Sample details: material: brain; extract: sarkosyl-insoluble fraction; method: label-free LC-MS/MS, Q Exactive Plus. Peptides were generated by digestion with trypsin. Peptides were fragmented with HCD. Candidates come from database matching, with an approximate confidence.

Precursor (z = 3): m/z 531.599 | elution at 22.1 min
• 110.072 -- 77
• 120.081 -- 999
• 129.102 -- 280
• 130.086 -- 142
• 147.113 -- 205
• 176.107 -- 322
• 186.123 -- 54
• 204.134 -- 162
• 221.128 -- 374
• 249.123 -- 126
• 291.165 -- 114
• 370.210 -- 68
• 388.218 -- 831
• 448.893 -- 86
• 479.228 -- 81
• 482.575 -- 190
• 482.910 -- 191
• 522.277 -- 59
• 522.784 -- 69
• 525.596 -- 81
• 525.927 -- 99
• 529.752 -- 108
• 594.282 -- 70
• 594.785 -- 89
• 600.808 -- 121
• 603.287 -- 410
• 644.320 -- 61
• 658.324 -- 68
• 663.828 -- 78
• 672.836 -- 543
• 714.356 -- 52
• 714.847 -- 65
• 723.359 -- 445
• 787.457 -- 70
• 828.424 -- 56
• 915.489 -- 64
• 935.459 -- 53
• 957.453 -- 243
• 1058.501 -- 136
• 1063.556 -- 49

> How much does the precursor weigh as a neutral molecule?
1591.775 Da = 3 × (m/z − 1.00728).

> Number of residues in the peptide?
Length: 14 residues.

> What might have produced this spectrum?
FTGSHKERFDPSGK (confidence 99%)

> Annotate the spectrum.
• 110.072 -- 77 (imm H)
• 120.081 -- 999 (imm F)
• 129.102 -- 280 (y1-H2O)
• 130.086 -- 142 (y1-NH3)
• 147.113 -- 205 (y1)
• 176.107 -- 322 (none)
• 186.123 -- 54 (y2-H2O)
• 204.134 -- 162 (y2)
• 221.128 -- 374 (a2)
• 249.123 -- 126 (b2)
• 291.165 -- 114 (y3)
• 370.210 -- 68 (y4-H2O)
• 388.218 -- 831 (y4)
• 448.893 -- 86 (y12³⁺)
• 479.228 -- 81 (none)
• 482.575 -- 190 (y13³⁺)
• 482.910 -- 191 (y13³⁺ M+1)
• 522.277 -- 59 (none)
• 522.784 -- 69 (none)
• 525.596 -- 81 (precursor-H2O³⁺)
• 525.927 -- 99 (precursor-NH3³⁺)
• 529.752 -- 108 (none)
• 594.282 -- 70 (b10-H2O²⁺)
• 594.785 -- 89 (b10-H2O²⁺ M+1)
• 600.808 -- 121 (y10²⁺)
• 603.287 -- 410 (b10²⁺)
• 644.320 -- 61 (y11²⁺)
• 658.324 -- 68 (b6)
• 663.828 -- 78 (y12-H2O²⁺)
• 672.836 -- 543 (y12²⁺)
• 714.356 -- 52 (y13-H2O²⁺)
• 714.847 -- 65 (none)
• 723.359 -- 445 (y13²⁺)
• 787.457 -- 70 (none)
• 828.424 -- 56 (none)
• 915.489 -- 64 (none)
• 935.459 -- 53 (y8)
• 957.453 -- 243 (none)
• 1058.501 -- 136 (none)
• 1063.556 -- 49 (y9)